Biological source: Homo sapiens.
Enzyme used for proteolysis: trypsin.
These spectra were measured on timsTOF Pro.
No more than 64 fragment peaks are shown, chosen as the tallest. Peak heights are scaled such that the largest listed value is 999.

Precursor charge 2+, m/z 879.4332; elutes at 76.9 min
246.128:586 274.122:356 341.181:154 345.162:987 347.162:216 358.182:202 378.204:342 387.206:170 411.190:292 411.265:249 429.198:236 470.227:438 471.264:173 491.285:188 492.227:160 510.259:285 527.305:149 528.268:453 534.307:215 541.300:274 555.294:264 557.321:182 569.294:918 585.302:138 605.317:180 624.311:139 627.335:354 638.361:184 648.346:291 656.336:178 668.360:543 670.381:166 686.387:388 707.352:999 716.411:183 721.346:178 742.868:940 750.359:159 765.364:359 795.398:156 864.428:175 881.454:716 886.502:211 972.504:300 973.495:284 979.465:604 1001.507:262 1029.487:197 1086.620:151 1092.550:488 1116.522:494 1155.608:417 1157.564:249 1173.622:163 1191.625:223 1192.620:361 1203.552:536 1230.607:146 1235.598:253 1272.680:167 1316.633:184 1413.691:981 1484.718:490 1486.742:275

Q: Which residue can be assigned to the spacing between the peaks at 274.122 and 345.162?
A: The spacing of 71.040 matches alanine (A), whose residue mass is 71.037.

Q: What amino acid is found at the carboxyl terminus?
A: Lysine (K).

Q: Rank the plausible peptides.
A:
1. C[Propionamide]VAPLSSEDFFLSGSK: 99%

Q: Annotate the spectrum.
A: 246.128 [a2], 274.122 [b2], 345.162 [b3], 378.204 [y4], 491.285 [y5], 527.305 [a5], 555.294 [b5], 624.311 [b6-H2O], 638.361 [y6], 707.352 [y13++], 742.868 [y14++], 1029.487 [y9], 1116.522 [y10], 1203.552 [y11], 1316.633 [y12], 1413.691 [y13], 1484.718 [y14]

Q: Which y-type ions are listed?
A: y4, y5, y6, y9, y10, y11, y12, y13 and y14.

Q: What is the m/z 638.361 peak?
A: The m/z 638.361 peak is y6, meaning the last 6 residues (FLSGSK), charge 1+.

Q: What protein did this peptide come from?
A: WD repeat-containing protein 81 (WDR81, Q562E7), residues 1653 to 1668.

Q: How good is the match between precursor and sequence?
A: The expected m/z is 879.4244, making the error +10.0 ppm.